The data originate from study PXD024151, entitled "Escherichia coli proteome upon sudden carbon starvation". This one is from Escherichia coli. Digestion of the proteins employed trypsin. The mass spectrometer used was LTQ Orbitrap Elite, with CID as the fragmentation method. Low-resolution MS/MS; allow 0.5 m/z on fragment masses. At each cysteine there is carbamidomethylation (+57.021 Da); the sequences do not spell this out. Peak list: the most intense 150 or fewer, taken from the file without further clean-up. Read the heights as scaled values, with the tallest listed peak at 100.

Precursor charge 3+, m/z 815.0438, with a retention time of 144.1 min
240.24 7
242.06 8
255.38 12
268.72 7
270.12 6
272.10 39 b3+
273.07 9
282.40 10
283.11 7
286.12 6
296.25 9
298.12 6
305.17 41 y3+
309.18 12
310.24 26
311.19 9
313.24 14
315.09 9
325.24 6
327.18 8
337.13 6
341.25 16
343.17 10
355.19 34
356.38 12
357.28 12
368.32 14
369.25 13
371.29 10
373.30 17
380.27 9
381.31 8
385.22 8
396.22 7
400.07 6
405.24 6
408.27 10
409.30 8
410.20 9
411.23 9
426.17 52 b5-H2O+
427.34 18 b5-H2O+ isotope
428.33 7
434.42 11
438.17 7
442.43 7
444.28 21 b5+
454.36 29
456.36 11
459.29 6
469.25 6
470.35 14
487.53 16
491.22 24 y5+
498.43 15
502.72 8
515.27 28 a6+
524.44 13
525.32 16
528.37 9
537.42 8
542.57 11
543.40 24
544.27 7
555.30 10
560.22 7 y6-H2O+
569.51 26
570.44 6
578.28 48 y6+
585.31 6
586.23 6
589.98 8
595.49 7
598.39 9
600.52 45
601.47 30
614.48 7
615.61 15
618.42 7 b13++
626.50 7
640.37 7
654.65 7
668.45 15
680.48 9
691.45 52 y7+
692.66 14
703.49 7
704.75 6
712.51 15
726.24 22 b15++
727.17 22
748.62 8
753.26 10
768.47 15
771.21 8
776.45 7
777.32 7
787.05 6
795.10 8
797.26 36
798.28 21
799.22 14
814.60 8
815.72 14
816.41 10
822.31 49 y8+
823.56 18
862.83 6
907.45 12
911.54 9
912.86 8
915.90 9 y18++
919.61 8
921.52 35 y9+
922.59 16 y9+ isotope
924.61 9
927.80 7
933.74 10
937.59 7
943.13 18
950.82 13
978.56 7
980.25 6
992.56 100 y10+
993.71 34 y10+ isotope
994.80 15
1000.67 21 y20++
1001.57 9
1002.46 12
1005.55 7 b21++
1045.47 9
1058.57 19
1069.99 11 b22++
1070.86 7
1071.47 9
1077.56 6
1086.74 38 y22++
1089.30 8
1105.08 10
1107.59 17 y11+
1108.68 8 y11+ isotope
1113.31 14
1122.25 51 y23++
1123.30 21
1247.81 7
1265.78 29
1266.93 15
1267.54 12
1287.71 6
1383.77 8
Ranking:
1) AEAGDVANAILDGTDAVMLSGESAK plus a potassium ion in place of a proton (+37.956 Da), site not determined [fairly confident]
Protein: Pyruvate kinase I (pykF, P0AD62); Observed mass: 2442.110 Da